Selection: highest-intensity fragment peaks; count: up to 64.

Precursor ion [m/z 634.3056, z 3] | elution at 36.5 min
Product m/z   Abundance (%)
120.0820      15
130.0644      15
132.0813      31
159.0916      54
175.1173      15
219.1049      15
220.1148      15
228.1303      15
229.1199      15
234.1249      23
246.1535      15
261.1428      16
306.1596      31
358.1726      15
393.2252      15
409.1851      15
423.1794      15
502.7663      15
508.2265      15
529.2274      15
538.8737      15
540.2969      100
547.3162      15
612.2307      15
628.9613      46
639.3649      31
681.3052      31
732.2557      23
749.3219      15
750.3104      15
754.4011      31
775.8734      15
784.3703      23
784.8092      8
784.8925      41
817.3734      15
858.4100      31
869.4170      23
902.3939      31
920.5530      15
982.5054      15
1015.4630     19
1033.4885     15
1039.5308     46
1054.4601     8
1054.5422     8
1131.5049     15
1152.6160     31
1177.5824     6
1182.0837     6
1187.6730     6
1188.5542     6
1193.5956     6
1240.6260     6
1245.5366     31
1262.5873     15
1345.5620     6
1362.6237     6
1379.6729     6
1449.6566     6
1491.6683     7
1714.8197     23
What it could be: {"WFYDHLGIDDVFFAR": "99%"}
Elemental formula: C93H121N21O23; Theoretical neutral mass: 1899.8944 Da; Precursor mass error: +0.3 ppm; Cleavages seen: 12 of 14; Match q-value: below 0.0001; Measured neutral mass: 1899.895 Da
Identified fragments: 120.0820 -> immonium F | 159.0916 -> immonium W | 175.1173 -> y1 | 229.1199 -> internal ID | 246.1535 -> y2 | 306.1596 -> a2 | 393.2252 -> y3 | 540.2969 -> y4 | 639.3649 -> y5 | 681.3052 -> b11²⁺ | 754.4011 -> y6 | 775.8734 -> y13-NH3²⁺ | 784.3703 -> y13²⁺ | 869.4170 -> y7 | 982.5054 -> y8 | 1039.5308 -> y9 | 1152.6160 -> y10 | 1714.8197 -> y14

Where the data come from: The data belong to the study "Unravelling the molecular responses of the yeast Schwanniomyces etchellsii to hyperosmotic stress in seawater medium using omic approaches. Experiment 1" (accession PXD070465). Experimental condition: organism: Schwanniomyces etchellsii; strain: CECT 11406; material: yeast cells. The protease used was trypsin. Acquisition was done on TripleTOF 6600+.